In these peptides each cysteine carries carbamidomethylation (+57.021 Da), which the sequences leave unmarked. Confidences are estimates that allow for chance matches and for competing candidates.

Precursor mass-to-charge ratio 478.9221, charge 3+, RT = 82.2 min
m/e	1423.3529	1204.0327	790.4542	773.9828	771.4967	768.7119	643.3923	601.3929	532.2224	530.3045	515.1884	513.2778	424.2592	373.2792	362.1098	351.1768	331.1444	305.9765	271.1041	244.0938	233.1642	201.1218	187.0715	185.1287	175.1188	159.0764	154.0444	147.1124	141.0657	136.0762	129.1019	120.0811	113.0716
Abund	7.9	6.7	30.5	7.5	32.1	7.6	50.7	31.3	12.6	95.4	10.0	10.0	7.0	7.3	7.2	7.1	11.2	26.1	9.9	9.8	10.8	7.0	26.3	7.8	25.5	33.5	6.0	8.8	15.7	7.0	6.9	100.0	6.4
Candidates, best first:
1) SNCVAIFINQLR (confidence 99%)
Modified residues: only the fixed ones
Theoretical neutral mass: 1433.7449 Da
Protein: Protein RecA (recA, Q18BJ4)
Position in protein: 186-197
Neutral mass: 1433.744 Da
Stretches of unproven order: S1-C3, V4-A5, N9-L11
Identified fragments: 175.12 [y1], 530.30 [y4], 643.39 [y5], 790.45 [y6], 362.11 [b3], 532.22 [b5], 513.28 [y4-NH3], 515.19 [b5-NH3], 185.13 [int AI], 331.14 [int CVA], 120.08 [immonium F]

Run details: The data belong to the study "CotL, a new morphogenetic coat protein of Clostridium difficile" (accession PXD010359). Sample source (organism): Clostridioides difficile 630. Conditions of this sample: strain: 630; material: spores; extract: total spore proteins, urea 8 M. Proteins were proteolysed with trypsin. Mass spectrometer Q Exactive HF, fragmentation HCD.